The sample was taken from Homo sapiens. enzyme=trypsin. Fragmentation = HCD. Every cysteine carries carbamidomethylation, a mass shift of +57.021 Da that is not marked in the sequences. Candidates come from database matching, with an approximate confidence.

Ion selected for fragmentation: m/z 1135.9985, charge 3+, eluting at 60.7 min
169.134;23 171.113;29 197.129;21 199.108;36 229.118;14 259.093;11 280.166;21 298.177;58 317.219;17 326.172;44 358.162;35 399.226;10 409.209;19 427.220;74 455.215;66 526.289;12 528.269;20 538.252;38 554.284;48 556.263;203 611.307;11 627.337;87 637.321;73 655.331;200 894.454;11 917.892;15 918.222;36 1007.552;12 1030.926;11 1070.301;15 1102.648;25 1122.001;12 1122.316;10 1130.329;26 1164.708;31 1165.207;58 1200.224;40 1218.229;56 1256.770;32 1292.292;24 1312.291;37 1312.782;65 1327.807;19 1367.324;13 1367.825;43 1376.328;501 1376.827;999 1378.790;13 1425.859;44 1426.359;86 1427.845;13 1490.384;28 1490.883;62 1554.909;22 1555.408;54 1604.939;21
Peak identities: [(317.219, "y3 +LGK"), (1164.708, "y21^2"), (1200.224, "y22^2 +A"), (1256.770, "y23^2 +I"), (1292.292, "y24^2 +A"), (1327.807, "y25^2 +A"), (1376.328, "y26^2 +P"), (1425.859, "y27^2 +V"), (1490.384, "y28^2 +E"), (1554.909, "y29^2 +E"), (199.108, "b2 +TP"), (298.177, "b3 +V"), (427.220, "b4 +E"), (556.263, "b5 +E"), (655.331, "b6 +V"), (894.454, "b9 +PAA"), (1007.552, "b10 +I"), (1367.324, "y26-18^2"), (1367.825, "y26-17^2"), (280.166, "b3-18"), (409.209, "b4-18"), (538.252, "b5-18"), (637.321, "b6-18"), (171.113, "a2"), (399.226, "a4"), (528.269, "a5"), (627.337, "a6"), (1130.329, "p-17^3"), (169.134, "int(PV-28)"), (197.129, "int(PV)"), (229.118, "int(VE)"), (259.093, "int(EE)"), (326.172, "int(PVE)"), (358.162, "int(VEE)"), (455.215, "int(PVEE)"), (554.284, "int(PVEEV)"), (1165.207, "y21^2 13C"), (1376.827, "y26^2 13C"), (1426.359, "y27^2 13C"), (1490.883, "y28^2 13C"), (1555.408, "y29^2 13C")]
Sequence: TPVEEVPAAIAPFQGRVLIGVGKLLRVYDLGK
Posterior probability: 90%
Modifications: none; Mass error: +5.5 ppm; Protein match: Splicing factor 3B subunit 3 (SF3B3, Q15393)